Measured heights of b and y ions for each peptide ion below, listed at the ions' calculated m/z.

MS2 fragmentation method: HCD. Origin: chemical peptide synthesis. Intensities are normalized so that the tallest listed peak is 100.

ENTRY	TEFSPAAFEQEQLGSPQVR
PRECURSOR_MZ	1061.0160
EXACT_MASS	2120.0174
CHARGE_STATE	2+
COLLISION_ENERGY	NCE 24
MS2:
(175.12, 14) y1,(231.10, 22) b2,(274.19, 7) y2,(378.17, 12) b3,(465.20, 16) b4
(499.30, 71) y4,(562.25, 3) b5,(586.33, 23) y5,(633.29, 9) b6,(643.35, 51) y6
(704.33, 15) b7,(756.44, 21) y7,(828.92, 100) y15^2,(851.39, 10) b8,(872.44, 23) y16^2
(884.49, 20) y8,(945.97, 11) y17^2,(980.44, 7) b9,(1013.54, 16) y9,(1108.49, 2) b10
(1141.60, 19) y10,(1237.54, 5) b11,(1270.64, 31) y11,(1365.60, 7) b12,(1417.71, 41) y12
(1478.68, 8) b13,(1488.74, 19) y13,(1559.78, 7) y14,(1622.73, 10) b15,(1656.83, 27) y15
(1743.87, 4) y16
//

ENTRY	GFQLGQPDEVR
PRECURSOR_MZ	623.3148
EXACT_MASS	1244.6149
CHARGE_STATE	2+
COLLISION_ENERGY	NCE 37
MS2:
(175.12, 22) y1,(205.10, 32) b2,(274.19, 31) y2,(308.16, 2) y5^2,(333.16, 26) b3
(403.23, 31) y3,(446.24, 2) b4,(503.26, 1) b5,(518.26, 4) y4,(615.31, 75) y5
(743.37, 8) y6,(800.39, 100) y7,(913.47, 51) y8,(1041.53, 6) y9
//

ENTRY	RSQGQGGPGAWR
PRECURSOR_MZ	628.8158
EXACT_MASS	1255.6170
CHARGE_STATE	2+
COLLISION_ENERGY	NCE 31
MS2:
(175.12, 100) y1,(361.20, 9) y2,(372.20, 10) b3,(413.20, 11) b9^2,(448.72, 11) b10^2
(541.76, 6) b11^2,(557.28, 18) b5,(586.31, 19) y5,(614.30, 18) b6,(643.33, 14) y6
(671.32, 34) b7,(700.35, 23) y7,(825.40, 24) b9,(828.41, 6) y8,(885.43, 25) y9
(896.43, 91) b10,(1013.49, 17) y10,(1082.51, 62) b11,(1100.52, 58) y11
//

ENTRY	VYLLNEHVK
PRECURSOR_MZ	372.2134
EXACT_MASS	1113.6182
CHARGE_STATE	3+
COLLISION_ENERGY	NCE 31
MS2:
(147.11, 11) y1,(246.18, 9) y2,(263.14, 11) b2,(370.21, 10) y6^2,(383.24, 27) y3
(426.75, 7) y7^2,(512.28, 15) y4,(626.33, 78) y5,(739.41, 100) y6,(852.49, 17) y7
//

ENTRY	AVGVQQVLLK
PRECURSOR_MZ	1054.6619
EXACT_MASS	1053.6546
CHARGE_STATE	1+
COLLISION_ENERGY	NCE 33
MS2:
(228.13, 62) b3,(327.20, 37) b4,(373.28, 32) y3,(455.26, 60) b5,(472.35, 50) y4
(583.32, 89) b6,(600.41, 34) y5,(682.39, 100) b7,(728.47, 37) y6,(795.47, 60) b8
//

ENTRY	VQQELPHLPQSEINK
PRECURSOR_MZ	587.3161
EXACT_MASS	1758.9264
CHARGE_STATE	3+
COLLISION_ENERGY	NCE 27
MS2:
(147.11, 8) y1,(228.13, 74) b2,(261.16, 14) y2,(356.19, 7) b3,(374.24, 5) y3
(408.22, 20) y7^2,(416.72, 14) b7^2,(464.76, 5) y8^2,(473.26, 8) b8^2,(485.24, 3) b4
(533.29, 9) y9^2,(581.81, 65) y10^2,(590.31, 8) y5,(598.32, 3) b5,(638.36, 20) y11^2
(693.85, 11) b12^2,(702.88, 32) y12^2,(718.37, 14) y6,(750.40, 3) b13^2,(766.91, 100) y13^2
(815.43, 81) y7,(830.94, 14) y14^2,(832.43, 3) b7,(928.51, 12) y8,(945.52, 3) b8
(1065.57, 3) y9,(1162.62, 19) y10,(1275.71, 3) y11
//

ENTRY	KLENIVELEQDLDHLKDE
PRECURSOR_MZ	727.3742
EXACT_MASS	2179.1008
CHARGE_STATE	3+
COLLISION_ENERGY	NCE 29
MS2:
(148.06, 38) y1,(242.19, 19) b2,(263.09, 50) y2,(321.17, 25) y5^2,(349.22, 19) b6^2
(371.23, 19) b3,(378.68, 6) y6^2,(391.18, 50) y3,(413.74, 25) b7^2,(435.22, 19) y7^2
(485.27, 12) b4,(492.74, 12) y8^2,(504.27, 25) y4,(556.76, 19) y9^2,(598.36, 62) b5
(621.29, 12) y10^2,(641.33, 31) y5,(656.34, 12) b11^2,(677.83, 25) y11^2,(697.42, 50) b6
(742.35, 19) y12^2,(756.35, 31) y6,(791.88, 31) y13^2,(826.47, 100) b7,(838.93, 25) b14^2
(848.43, 6) y14^2,(869.44, 25) y7,(895.47, 19) b15^2,(905.45, 12) y15^2,(939.55, 44) b8
(959.52, 25) b16^2,(969.97, 31) y16^2,(984.46, 44) y8,(1017.03, 6) b17^2,(1026.51, 25) y17^2
(1068.59, 25) b9,(1112.52, 19) y9,(1241.56, 19) y10,(1311.68, 6) b11,(1354.65, 6) y11
//

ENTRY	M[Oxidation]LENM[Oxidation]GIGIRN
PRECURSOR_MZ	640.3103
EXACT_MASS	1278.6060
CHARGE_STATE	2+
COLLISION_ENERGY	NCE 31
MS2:
(133.06, 3) y1,(261.13, 52) b2,(289.16, 30) y2,(388.71, 1) y7^2,(390.17, 38) b3
(402.25, 9) y3,(445.73, 3) y8^2,(459.27, 100) y4,(504.21, 7) b4,(510.25, 2) y9^2
(566.79, 3) y10^2,(574.28, 2) b10^2,(629.37, 65) y6,(651.25, 7) b5,(708.27, 3) b6
(776.41, 24) y7,(821.35, 3) b7,(890.45, 61) y8,(1019.49, 67) y9,(1132.58, 9) y10
//

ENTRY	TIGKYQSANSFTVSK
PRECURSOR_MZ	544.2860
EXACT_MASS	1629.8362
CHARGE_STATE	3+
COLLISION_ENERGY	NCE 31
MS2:
(147.11, 14) y1,(215.14, 29) b2,(234.14, 25) y2,(333.21, 9) y3,(389.71, 2) b7^2
(391.71, 1) y7^2,(434.26, 16) y4,(525.76, 2) b10^2,(534.77, 3) y10^2,(563.32, 2) b5
(581.33, 11) y5,(616.30, 3) y11^2,(668.36, 17) y6,(680.35, 5) y12^2,(708.86, 100) y13^2
(765.40, 10) y14^2,(778.41, 4) b7,(782.40, 24) y7,(849.45, 2) b8,(853.44, 8) y8
(940.47, 18) y9,(1050.52, 2) b10,(1068.53, 8) y10,(1231.60, 11) y11
//